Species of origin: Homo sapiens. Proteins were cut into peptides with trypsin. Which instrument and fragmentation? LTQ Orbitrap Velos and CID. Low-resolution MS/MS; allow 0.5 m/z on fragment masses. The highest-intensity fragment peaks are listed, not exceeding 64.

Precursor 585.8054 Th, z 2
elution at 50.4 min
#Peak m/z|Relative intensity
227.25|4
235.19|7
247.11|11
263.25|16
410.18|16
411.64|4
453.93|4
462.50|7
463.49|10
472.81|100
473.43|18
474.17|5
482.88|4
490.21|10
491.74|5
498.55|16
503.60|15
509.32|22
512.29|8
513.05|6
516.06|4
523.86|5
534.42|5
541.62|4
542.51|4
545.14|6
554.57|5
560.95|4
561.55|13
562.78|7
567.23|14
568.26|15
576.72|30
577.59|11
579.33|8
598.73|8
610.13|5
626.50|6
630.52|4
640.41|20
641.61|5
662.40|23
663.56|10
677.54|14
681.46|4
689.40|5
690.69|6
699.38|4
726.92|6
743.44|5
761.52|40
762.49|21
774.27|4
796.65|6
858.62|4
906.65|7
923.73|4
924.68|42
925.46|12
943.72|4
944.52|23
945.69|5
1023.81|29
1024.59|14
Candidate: VKDFATVYVE
Estimated confidence: 99%
Other possibilities: none
Modifications: none
Calculated mass: 1169.5968 Da
Error: -0.5 ppm
Protein match: Apolipoprotein A-I (APOA1, P15497)
Taxon: Bos taurus
Precursor neutral mass: 1169.596 Da
Order not shown by the fragments: V1-F4
Peak assignments:
247.11	y2
410.18	y3
473.43	b4-NH3
490.21	b4
509.32	y4
561.55	b5
576.72	p-H2O 2+
662.40	b6
663.56	b6 iso1
681.46	y6
743.44	b7-H2O
761.52	b7
762.49	b7 iso1
906.65	b8-H2O
924.68	b8
1023.81	b9